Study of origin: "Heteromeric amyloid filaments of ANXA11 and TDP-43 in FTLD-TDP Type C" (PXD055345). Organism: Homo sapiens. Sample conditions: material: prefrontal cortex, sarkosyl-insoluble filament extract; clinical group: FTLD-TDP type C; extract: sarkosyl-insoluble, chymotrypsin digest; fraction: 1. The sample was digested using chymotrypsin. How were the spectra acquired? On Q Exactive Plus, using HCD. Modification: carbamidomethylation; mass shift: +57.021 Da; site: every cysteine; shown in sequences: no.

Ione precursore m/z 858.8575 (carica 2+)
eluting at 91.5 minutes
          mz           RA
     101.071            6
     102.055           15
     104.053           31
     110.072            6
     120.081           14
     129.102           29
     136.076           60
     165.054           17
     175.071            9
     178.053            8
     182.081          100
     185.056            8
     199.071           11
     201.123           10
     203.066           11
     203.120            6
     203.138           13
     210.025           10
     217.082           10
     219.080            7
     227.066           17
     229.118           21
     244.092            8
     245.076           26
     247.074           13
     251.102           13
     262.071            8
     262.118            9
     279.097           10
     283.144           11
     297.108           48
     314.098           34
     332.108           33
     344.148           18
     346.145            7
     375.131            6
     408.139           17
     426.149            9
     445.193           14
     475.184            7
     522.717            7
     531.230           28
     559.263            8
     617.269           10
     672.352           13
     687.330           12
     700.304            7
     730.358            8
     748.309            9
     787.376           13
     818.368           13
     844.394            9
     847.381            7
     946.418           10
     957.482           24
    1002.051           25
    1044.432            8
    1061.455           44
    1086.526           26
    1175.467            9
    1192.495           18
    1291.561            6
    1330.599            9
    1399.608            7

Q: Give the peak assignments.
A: y1 +Y 182.081, y2 +D 297.108, y3 +E 426.149, b2 +DS 203.066, b3 +E 332.108, b4 +L 445.193, b6 +KN 687.330, b7 +M 818.368, b9 +QD 1061.455, b9^2 531.230, b10 +M 1192.495, b11 +V 1291.561, y2-18 279.097, y3-18 408.139, b2-18 185.056, b3-18 314.098, b9-17 1044.432, b9-17^2 522.717, b10-17 1175.467, a2 175.071, SE-18 internal 199.071, VE-28 internal 201.123, SE internal 217.082, DM-28 internal 219.080, ED-18 internal 227.066, VE internal 229.118, QD internal 244.092, ED internal 245.076, DM internal 247.074, DMV internal 346.145, MQD internal 375.131, DMVE internal 475.184, Imm-Q 101.071, Imm-E 102.055, Imm-M 104.053, Imm-Y 136.076

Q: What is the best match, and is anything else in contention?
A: DSELKNMQDMVEDY (0.99)

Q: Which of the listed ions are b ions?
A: b2, b3, b4, b6, b7, b9, b10 and b11.

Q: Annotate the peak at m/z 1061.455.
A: m/z: 1061.455 | Ion: b9 | Description: the first 9 residues (DSELKNMQD), charge 1+